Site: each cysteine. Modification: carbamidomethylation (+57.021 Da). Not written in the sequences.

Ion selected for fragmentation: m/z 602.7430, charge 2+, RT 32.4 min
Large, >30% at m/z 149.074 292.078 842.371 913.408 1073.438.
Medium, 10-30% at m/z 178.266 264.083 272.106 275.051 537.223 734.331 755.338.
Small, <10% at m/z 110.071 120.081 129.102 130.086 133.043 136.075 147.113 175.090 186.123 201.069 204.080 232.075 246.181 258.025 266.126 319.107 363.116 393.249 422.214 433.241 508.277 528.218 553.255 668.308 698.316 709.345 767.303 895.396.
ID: MCASSCDFVK
Estimated probability: 0.99
Chemical formula: C48H77N13O17S3; Calculated mass: 1203.4723 Da; Explained intensity: 72%; Backbone bonds with an ion: 9 of 9; Source protein: Lymphocyte antigen 6H (LY6H, A0A2I3LZX1); Residues: 93-102; Observed mass: 1203.471 Da; Order taken from the database: none
Marked peaks: Imm-F = 120.081 | y1-H2O = 129.102 | y1-NH3 = 130.086 | Imm-C(cam) = 133.043 | y1 = 147.113 | int CA-CO = 204.080 | int CA = 232.075 | y2 = 246.181 | a2 = 264.083 | b2 = 292.078 | int CAS = 319.107 | b3 = 363.116 | y3 = 393.249 | y4 = 508.277 | y9-H2O 2+ = 528.218 | y9 2+ = 537.223 | y5 = 668.308 | y6 = 755.338 | y7 = 842.371 | y8-H2O = 895.396 | y8 = 913.408 | y9 = 1073.438

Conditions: Recorded for this sample: organism: Papio (baboon). Proteins were proteolysed with trypsin. Acquired on Orbitrap Fusion Lumos with HCD.